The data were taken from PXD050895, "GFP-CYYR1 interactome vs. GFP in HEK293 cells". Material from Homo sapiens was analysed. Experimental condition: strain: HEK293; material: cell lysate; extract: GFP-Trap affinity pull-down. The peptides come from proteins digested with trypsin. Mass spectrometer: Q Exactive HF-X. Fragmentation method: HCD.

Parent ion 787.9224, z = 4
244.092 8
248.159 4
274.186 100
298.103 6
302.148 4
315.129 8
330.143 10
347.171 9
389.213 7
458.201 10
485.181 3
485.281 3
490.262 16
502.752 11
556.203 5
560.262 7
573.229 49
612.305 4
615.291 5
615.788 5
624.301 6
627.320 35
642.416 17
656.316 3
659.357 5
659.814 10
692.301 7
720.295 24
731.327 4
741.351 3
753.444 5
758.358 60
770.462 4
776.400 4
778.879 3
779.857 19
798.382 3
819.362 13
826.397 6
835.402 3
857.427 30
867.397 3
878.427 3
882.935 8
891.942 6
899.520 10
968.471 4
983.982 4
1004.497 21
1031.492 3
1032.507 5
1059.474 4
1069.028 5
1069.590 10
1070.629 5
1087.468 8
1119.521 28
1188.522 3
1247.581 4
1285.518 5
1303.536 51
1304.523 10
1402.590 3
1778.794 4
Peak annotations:
y2 248.159
b18+++ 627.320
y6 642.416
b19+++ 656.316
b14++ 741.351
y7-NH3 753.444
y7 770.462
b16-H2O++ 826.397
b16++ 835.402
b17-H2O++ 882.935
b17++ 891.942
y8 899.520
b19++ 983.982
b21++ 1069.028
Putative peptide: AVAPTM(ox)SLHGSHLYTSLPSLGLEQPLALTK
Assignment confidence: 0.90
Next best: none found
Chemical formula: C141H230N36O43S | Explained intensity: 15% | Protein match: Transcription cofactor vestigial-like protein 4 (VGLL4, Q14135) | Residues: 108-137 | Organism: Homo sapiens | Precursor neutral mass: 3147.660 Da